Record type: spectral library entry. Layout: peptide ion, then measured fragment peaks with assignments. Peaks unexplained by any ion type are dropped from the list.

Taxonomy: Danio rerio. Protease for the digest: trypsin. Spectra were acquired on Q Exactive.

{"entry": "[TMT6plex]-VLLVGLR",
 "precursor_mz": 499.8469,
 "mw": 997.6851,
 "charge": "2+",
 "mass_to_charge": [112.088, 143.118, 158.093, 171.113, 175.119, 230.170, 270.181, 271.177, 288.204, 301.244, 328.198, 329.239, 427.267, 442.323, 555.407, 654.476, 670.460, 711.497],
 "i": [7, 5, 16, 5, 71, 100, 6, 5, 4, 11, 5, 23, 5, 54, 43, 5, 11, 17],
 "label": ["imm. R-NH3", "int(GL-CO)", "y1-NH3", "int(GL)", "y1", "intact tag", "int(LVG)", "y2-NH3", "y2", "a1", "y3-NH3", "b1", "y4-NH3", "b2", "b3", "b4", "y6", "b5"]}
Chance of being right: 0.99

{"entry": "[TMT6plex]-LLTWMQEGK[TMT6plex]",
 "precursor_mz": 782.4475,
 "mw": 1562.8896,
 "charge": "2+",
 "mass_to_charge": [230.170, 315.259, 343.254, 433.298, 456.339, 557.386, 690.395, 821.435, 874.501, 1007.517],
 "i": [100, 24, 44, 24, 34, 10, 8, 11, 8, 9],
 "label": ["intact tag", "a1", "b1", "y2", "b2", "b3", "y4", "y5", "b5", "y6"]}
Chance of being right: 0.99

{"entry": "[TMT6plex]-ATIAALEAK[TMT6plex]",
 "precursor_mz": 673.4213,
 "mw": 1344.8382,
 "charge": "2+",
 "mass_to_charge": [230.170, 273.213, 301.208, 376.276, 402.256, 515.338, 586.377, 657.415, 689.438, 770.491, 831.512],
 "i": [100, 8, 32, 9, 24, 10, 21, 9, 6, 8, 8],
 "label": ["intact tag", "a1", "b1", "y1", "b2", "b3", "b4", "b5", "y4", "b6", "y6"]}
Chance of being right: 0.99

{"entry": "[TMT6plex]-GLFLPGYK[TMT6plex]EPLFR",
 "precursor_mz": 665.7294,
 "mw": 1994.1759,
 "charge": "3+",
 "mass_to_charge": [120.081, 136.076, 175.119, 211.144, 230.170, 287.192, 305.161, 372.281, 400.276, 487.309, 515.299, 519.352, 532.325, 547.345, 632.435, 660.430, 668.386, 675.402, 804.445, 1335.763],
 "i": [57, 29, 54, 8, 100, 19, 7, 27, 48, 7, 13, 19, 49, 78, 7, 38, 8, 8, 20, 29],
 "label": ["imm. F", "imm. Y", "y1", "int(LP)", "intact tag", "b1", "y2-NH3", "a2", "b2", "int(K[TMT6plex]E)", "y4-NH3", "a3", "y4", "b3", "a4", "b4", "y9 2+", "int(PGYK[TMT6plex])", "int(PGYK[TMT6plex]E)", "y9"]}
Chance of being right: 0.99

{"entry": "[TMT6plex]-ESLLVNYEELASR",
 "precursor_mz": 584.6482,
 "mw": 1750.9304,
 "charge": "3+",
 "mass_to_charge": [136.076, 175.119, 230.170, 333.189, 359.214, 446.245, 446.272, 531.334, 559.329, 575.314, 644.420, 672.414, 704.353, 867.426],
 "i": [70, 34, 47, 25, 15, 66, 22, 41, 100, 26, 13, 91, 20, 11],
 "label": ["imm. Y", "y1", "intact tag", "y3", "b1", "b2", "y4", "a3", "b3", "y5", "a4", "b4", "y6", "y7"]}
Chance of being right: 0.99

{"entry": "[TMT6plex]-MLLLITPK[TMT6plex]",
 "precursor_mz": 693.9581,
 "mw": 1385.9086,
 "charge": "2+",
 "mass_to_charge": [230.171, 333.216, 361.210, 376.276, 473.329, 474.295, 574.376, 587.382, 687.458, 700.465],
 "i": [100, 11, 51, 49, 92, 41, 14, 65, 12, 59],
 "label": ["intact tag", "a1", "b1", "y1", "y2", "b2", "y3", "b3", "y4", "b4"]}
Chance of being right: 0.99